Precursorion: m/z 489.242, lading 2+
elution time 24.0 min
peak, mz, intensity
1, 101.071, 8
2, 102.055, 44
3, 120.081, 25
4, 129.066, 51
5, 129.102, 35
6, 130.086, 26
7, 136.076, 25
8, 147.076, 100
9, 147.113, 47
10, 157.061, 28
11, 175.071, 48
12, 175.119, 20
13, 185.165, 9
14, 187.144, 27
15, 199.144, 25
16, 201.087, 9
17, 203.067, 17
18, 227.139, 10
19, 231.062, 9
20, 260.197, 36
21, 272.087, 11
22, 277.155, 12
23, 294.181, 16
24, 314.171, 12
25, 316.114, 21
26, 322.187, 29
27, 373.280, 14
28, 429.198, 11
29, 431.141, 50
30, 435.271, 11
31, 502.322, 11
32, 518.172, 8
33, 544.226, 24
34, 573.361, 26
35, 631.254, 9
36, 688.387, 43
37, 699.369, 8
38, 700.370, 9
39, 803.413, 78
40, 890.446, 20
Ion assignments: y1 +K 147.113, y2 +I 260.197, y3 +I 373.280, y4 +E 502.322, y5 +A 573.361, y6 +D 688.387, y7 +D 803.413, y8 +S 890.446, b2 +SS 175.071, y1-H2O 129.102, y1-NH3 130.086, b2-H2O 157.061, b3-H2O 272.087, a2 147.076, internal AE 201.087, internal SD 203.067, internal DD 231.062, internal AEI 314.171, internal DAE 316.114, internal DAEI 429.198, internal DDAE 431.141, E immonium 102.055
First choice: SSDDAEIIK
Match confidence: 0.99
Modified residues: none
Formula: C40H68N10O18
Calculated mass: 976.4713 Da
Cleavages seen: 8 of 8
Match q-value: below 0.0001
Order taken from the database: none

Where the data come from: Sample details: organism: Arabidopsis thaliana; strain: Col-0; material: purified chloroplasts from rosette leaves; time: about 9 weeks after sowing; medium: potting mix, short day (10 h light); extract: PreOmics iST lysis, S-trap tryptic digest. Protease: trypsin. Mass spectrometer Q Exactive HF, fragmentation HCD.